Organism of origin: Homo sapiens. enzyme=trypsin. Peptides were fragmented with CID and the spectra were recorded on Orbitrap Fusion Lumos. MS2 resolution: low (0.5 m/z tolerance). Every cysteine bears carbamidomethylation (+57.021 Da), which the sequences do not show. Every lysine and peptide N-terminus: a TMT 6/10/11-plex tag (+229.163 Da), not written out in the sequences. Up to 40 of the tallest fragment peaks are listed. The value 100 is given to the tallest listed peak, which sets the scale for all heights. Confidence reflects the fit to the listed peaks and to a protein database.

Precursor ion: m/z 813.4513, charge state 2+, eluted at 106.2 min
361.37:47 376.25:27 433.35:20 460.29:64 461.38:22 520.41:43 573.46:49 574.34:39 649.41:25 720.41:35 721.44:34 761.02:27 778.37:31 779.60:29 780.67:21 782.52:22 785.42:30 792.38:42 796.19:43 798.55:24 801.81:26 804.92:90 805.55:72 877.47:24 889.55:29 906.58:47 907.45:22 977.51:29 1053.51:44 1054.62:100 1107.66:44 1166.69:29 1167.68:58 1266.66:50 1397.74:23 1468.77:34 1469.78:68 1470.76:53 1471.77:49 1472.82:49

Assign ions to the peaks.
361.37 is b1; 376.25 is y1; 433.35 is y2; 460.29 is b2; 461.38 is b2 13C; 520.41 is y3; 573.46 is b3; 649.41 is y4; 720.41 is b4; 778.37 is y5; 889.55 is y6-NH3; 906.58 is y6; 907.45 is y6 13C; 977.51 is b6; 1053.51 is y7; 1166.69 is y8

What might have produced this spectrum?
MVLFQEESGK
ID confidence: high

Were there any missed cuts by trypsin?
None present.

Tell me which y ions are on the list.
y1, y2, y3, y4, y5, y6, y7 and y8.

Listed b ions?
b1, b2, b3, b4 and b6.